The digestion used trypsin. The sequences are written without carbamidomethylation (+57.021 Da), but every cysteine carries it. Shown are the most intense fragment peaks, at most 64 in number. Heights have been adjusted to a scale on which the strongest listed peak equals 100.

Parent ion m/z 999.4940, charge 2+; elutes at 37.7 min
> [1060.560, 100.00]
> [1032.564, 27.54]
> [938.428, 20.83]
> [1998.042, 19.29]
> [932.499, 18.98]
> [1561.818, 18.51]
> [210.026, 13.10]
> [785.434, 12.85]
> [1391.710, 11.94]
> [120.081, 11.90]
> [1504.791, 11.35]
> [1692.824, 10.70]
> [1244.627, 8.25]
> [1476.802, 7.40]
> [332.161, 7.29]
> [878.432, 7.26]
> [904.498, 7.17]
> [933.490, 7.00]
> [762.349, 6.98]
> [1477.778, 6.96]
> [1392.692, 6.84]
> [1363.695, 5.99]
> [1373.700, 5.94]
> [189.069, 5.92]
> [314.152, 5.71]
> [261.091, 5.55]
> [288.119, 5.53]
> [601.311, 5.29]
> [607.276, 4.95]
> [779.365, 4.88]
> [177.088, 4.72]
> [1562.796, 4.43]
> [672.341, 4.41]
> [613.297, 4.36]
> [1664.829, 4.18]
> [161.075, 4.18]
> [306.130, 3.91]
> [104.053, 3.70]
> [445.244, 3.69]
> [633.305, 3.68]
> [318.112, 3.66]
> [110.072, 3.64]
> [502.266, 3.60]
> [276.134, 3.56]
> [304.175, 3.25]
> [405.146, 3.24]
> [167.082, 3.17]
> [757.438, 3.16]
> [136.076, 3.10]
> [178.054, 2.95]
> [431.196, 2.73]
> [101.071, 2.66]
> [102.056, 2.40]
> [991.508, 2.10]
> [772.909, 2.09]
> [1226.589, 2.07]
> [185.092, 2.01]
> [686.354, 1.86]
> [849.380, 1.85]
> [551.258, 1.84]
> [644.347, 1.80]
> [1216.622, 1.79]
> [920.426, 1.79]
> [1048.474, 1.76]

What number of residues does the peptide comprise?
A total of 18 residues.

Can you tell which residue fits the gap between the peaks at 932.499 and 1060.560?
Delta = 128.061; match: glutamine (Q) (residue mass 128.059).

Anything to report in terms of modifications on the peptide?
Negative.

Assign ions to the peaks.
y2 +SA at 177.088, y3 +E at 306.130, y6 +LGM at 607.276, y9 +PSF at 938.428, b2 +FR at 304.175, b5 +APE at 601.311, b6 +A at 672.341, b7 +L at 785.434, b8 +F at 932.499, b9 +Q at 1060.560, b11 +PS at 1244.627, b12 +F at 1391.710, b13 +L at 1504.791, b14 +G at 1561.818, y3-H2O at 288.119, y9-H2O at 920.426, y10-H2O at 1048.474, b12-H2O at 1373.700, b14-NH3²⁺ at 772.909, a6 at 644.347, a7 at 757.438, a8 at 904.498, a9 at 1032.564, a13 at 1476.802, internal GM-CO at 161.075, internal PS-H2O at 167.082, internal PS at 185.092, internal GM at 189.069, internal ME at 261.091, internal FQ at 276.134, internal PSF-H2O at 314.152, internal GME at 318.112, internal PSF at 332.161, internal GMES at 405.146, internal LGME at 431.196, internal PSFL at 445.244, internal PSFLG at 502.266, internal PSFLGM at 633.305, internal PEALFQ at 686.354, imm. Q at 101.071, imm. E at 102.056, imm. M at 104.053, imm. F at 120.081

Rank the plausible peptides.
  FRAPEALFQPSFLGMESA, probability 99%